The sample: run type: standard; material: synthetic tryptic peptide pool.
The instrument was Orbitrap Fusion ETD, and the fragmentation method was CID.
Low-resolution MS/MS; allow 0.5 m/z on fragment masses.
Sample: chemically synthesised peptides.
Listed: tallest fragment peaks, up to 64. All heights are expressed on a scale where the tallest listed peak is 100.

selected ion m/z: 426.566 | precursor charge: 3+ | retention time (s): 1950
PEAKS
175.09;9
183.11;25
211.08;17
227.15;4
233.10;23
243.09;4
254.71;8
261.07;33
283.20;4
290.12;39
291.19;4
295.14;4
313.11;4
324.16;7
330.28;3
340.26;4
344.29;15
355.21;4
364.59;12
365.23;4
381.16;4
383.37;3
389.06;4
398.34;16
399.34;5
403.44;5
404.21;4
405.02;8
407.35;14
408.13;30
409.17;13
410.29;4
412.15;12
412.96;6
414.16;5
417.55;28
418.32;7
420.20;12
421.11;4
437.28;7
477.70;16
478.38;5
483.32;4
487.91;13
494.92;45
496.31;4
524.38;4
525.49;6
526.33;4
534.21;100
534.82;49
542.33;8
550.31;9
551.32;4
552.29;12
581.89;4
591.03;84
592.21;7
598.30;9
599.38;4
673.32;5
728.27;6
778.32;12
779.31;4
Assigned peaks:
175.09 y1
290.12 y2
534.21 y4
728.27 y6
364.59 y6^2
477.70 y8^2
591.03 y10^2
211.08 b2
324.16 b3
550.31 b5
344.29 b6^2
494.92 b9^2
552.29 b10^2
412.15 y7-18^2
183.11 a2
551.32 b5 iso1
ID: PLLILHGEDDR (0.99)
Modified residues: none
Molecular formula: C56H92N16O18
Matched intensity: 50%
Cleavages seen: 8 of 10
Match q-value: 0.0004
Observed mass: 1276.676 Da
Specificity: one end was not made by the enzyme
Order not fixed by the main ion series: E8-D9